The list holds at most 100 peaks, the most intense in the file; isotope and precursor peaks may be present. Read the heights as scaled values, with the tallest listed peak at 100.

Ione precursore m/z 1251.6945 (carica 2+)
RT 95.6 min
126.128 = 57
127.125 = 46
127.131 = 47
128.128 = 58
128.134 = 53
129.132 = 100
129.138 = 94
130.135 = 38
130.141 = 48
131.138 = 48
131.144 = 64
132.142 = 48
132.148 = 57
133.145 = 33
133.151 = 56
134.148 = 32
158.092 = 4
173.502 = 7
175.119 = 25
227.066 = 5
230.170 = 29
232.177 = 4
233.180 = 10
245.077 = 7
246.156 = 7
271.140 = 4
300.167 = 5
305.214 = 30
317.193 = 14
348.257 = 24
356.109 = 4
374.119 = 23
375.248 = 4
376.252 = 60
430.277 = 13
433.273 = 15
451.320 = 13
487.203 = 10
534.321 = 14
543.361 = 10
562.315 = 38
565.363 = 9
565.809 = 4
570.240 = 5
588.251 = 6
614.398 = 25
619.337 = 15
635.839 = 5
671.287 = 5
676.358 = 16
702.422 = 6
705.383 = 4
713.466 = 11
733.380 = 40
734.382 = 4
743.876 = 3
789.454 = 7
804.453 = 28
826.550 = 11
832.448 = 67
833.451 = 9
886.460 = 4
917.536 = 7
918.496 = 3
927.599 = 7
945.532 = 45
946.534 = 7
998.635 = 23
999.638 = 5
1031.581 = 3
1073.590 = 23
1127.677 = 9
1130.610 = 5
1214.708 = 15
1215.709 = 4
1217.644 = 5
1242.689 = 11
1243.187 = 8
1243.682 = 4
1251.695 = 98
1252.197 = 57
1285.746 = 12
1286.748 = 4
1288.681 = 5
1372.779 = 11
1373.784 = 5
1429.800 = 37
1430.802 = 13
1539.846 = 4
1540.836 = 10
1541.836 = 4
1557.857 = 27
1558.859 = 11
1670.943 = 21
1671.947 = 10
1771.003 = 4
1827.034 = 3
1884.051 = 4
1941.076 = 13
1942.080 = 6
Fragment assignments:
- 129.13: tag reporter
- 1251.70: prec^2
- 129.14: tag reporter
- 832.45: b7
- 131.14: tag reporter
- 376.25: b1
- 128.13: tag reporter
- 126.13: tag reporter
- 132.15: tag reporter
- 1252.20: prec^2 13C
- 133.15: tag reporter
- 128.13: tag reporter
- 130.14: tag reporter
- 132.14: tag reporter
- 131.14: tag reporter
- 127.13: tag reporter
- 127.13: tag reporter
- 945.53: b8
- 733.38: b6
- 562.32: b3
- 130.14: tag reporter
- 1429.80: y15
- 133.15: tag reporter
- 134.15: tag reporter
- 305.21: intact tag
- 804.45: a7
- 1557.86: y16
- 175.12: y1
- 614.40: y6
- 348.26: a1
- 998.64: y10
- 1073.59: b9
- 1670.94: y17
- 676.36: b5
- 433.27: b2
- 619.34: b4
- 1214.71: y12
- 534.32: a3
- 317.19: y3
- 1430.80: y15 13C
- 1941.08: y21
- 430.28: y4
- 1285.75: y13
- 1372.78: y14
- 1558.86: y16 13C
- 713.47: y7
- 826.55: y8
- 1242.69: prec-H2O^2
- 543.36: y5
- 1671.95: y17 13C
- 1540.84: y16-NH3
- 1127.68: y11
- 833.45: b7 13C
- 1243.19: prec-H2O^2 13C
- 946.53: b8 13C
- 927.60: y9
- 917.54: a8
- 246.16: y2
- 1942.08: y21 13C
- 1217.64: b11
- 1288.68: b12
- 999.64: y10 13C
- 1130.61: b10
- 300.17: y3-NH3
- 1373.78: y14 13C
- 158.09: y1-NH3
- 1286.75: y13 13C
- 705.38: a6
- 1884.05: y20
- 734.38: b6 13C
- 1243.68: prec-H2O^2 13C2
- 1541.84: y16-NH3 13C
- 1539.85: y16-H2O
- 1215.71: y12 13C
- 271.14: GGGV internal
- 1827.03: y19
Proposed peptide: (tmtpro)-AGEGGGVIQGSASEATLVALLAAR
Confidence: near certain, 99%
Competing matches: nothing close
Mods: a TMTpro tag on the N-terminus
Formula: C101[13C]7H185N29[15N]2O36
Precursor error: -1.2 ppm
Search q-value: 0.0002

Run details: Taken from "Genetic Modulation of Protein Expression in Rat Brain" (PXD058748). Organism of origin: Rattus norvegicus. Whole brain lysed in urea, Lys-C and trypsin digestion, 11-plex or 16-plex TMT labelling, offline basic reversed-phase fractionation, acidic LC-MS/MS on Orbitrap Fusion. Sample conditions: material: whole brain. The protease here was trypsin. These are HCD spectra acquired on Orbitrap Fusion.